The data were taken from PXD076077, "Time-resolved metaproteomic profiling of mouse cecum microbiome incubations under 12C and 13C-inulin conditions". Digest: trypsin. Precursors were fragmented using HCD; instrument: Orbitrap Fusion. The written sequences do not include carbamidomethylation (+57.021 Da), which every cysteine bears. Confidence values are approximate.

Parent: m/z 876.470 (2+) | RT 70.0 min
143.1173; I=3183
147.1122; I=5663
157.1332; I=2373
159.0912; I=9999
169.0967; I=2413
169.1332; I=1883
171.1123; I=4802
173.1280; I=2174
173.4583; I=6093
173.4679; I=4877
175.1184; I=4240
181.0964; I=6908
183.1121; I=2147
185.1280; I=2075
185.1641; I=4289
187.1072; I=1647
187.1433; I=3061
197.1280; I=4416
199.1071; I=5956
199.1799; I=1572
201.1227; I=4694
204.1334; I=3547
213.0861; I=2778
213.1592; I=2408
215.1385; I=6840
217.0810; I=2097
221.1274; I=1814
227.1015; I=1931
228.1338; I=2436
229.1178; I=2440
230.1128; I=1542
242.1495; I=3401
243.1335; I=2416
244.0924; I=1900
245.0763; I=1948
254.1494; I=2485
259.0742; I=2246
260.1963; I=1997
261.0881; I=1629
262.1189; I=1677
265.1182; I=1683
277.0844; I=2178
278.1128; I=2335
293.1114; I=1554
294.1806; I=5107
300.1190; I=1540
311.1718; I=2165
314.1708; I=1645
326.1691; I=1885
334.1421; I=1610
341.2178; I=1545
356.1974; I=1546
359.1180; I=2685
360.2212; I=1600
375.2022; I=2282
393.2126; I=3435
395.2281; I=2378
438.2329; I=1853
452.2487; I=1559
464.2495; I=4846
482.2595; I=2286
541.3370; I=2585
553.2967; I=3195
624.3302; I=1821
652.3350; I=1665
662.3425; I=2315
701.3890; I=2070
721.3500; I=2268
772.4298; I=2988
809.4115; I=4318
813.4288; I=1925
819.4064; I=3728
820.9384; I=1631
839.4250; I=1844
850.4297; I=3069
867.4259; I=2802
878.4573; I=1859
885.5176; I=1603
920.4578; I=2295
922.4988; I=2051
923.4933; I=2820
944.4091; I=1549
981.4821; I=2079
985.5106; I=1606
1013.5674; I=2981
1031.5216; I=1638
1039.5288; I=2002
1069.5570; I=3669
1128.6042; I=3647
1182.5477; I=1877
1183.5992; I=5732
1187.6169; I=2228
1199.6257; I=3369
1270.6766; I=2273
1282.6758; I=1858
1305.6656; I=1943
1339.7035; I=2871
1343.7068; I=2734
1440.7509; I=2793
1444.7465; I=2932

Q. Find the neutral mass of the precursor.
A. 1750.925 Da, calculated as (m/z − 1.00728) × 2.

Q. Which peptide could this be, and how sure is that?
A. (-17.03)-QVVTAAADGAIAAVQVER
Reliability: strong

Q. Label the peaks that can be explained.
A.
mz,ion
175.12,y1
701.39,y6
772.43,y7
885.52,y8
1013.57,y10
1128.60,y11
1199.63,y12
1270.68,y13
820.94,y17++
482.26,b5
553.30,b6
624.33,b7
867.43,b10
662.34,y14-H2O++
393.21,b4-H2O
464.25,b5-H2O
721.35,b8-H2O
183.11,a2
839.43,a10
Likely co-fragmented peptide: PTLTGVNFIFNNSSIK/2 at m/z 876.47, with y1 147.11, b2 199.11, y2 260.20, y7 809.41, y8 922.50, y10 1183.60, y11 1282.68, y12 1339.70, y13 1440.75